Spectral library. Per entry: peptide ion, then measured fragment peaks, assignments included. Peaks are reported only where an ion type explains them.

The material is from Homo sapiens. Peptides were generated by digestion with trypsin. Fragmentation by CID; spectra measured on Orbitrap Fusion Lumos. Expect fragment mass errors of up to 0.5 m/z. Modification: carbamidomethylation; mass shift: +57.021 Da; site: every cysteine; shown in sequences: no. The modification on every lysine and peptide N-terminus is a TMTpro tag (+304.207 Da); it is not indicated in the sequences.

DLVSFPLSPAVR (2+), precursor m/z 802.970
420.2	37	b(1)
442.4	8	y(4)
533.3	21	b(2)
632.6	48	b(3)
719.5	22	b(4)
739.4	44	y(7)
740.6	16	y(7) 13C
794.2	100	p-H2O++
866.5	21	b(5)
886.5	14	y(8)
973.5	47	y(9)
974.5	10	y(9) 13C
1072.4	14	y(10)
1076.6	10	b(7)
1145.6	10	b(8)-H2O
1163.7	9	b(8)
1185.7	51	y(11)
1186.5	20	y(11) 13C
1430.8	10	b(11)
Probability correct: 99%

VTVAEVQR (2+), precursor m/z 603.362
175.2	6	y(1)
286.3	11	y(2)-NH3
376.4	24	a(1)
385.4	8	y(3)-NH3
402.0	4	y(7)++
404.4	63	b(1)
505.4	18	b(2)
531.3	5	y(4)
576.5	14	a(3)
594.5	85	p-H2O++
675.5	25	b(4)
701.6	13	y(6)
776.5	4	a(5)
802.5	99	y(7)
804.5	100	b(5)
805.3	8	b(5) 13C
903.5	39	b(6)
904.6	7	b(6) 13C
1031.8	36	b(7)
Probability correct: 95%